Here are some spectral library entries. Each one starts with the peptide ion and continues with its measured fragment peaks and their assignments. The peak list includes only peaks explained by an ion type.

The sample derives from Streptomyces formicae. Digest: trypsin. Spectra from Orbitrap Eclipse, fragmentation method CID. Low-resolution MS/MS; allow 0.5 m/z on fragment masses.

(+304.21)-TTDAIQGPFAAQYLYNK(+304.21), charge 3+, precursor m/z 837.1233
(451.38, 33) [y1] (548.37, 12) [y2-NH3] (565.39, 79) [y2] (566.32, 10) [y2 isotope] (604.42, 10) [b3-H2O]
(618.33, 30) [b9(2+)] (622.40, 6) [b3] (653.90, 77) [b10(2+)] (689.34, 34) [b11(2+)] (693.34, 9) [b4]
(710.38, 8) [y3-H2O] (711.44, 18) [y9(2+) or y3-NH3] (728.47, 100) [y3] (729.45, 16) [y3 isotope] (753.37, 7) [b12(2+)]
(788.45, 12) [y11(2+) or b5-H2O] (806.47, 61) [b5] (807.45, 13) [b5 isotope] (824.43, 7) [y4-NH3] (825.95, 7) [b13-H2O(2+)]
(841.52, 13) [y4] (852.48, 5) [y12(2+)] (891.44, 67) [b14(2+)] (934.55, 80) [b6] (935.44, 26) [b6 isotope]
(973.06, 31) [b15(2+)] (991.56, 35) [b7] (992.51, 7) [b7 isotope] (1004.59, 40) [y5] (1005.60, 9) [y5 isotope]
(1030.02, 5) [b16(2+)] (1132.68, 14) [y6] (1186.64, 6) [y7-NH3] (1203.63, 12) [y7] (1204.68, 7) [y7 isotope]
(1235.64, 17) [b9] (1306.74, 20) [b10] (1307.64, 7) [b10 isotope] (1377.72, 27) [b11] (1378.71, 11) [b11 isotope]
(1505.74, 8) [b12]
Assignment confidence: 0.99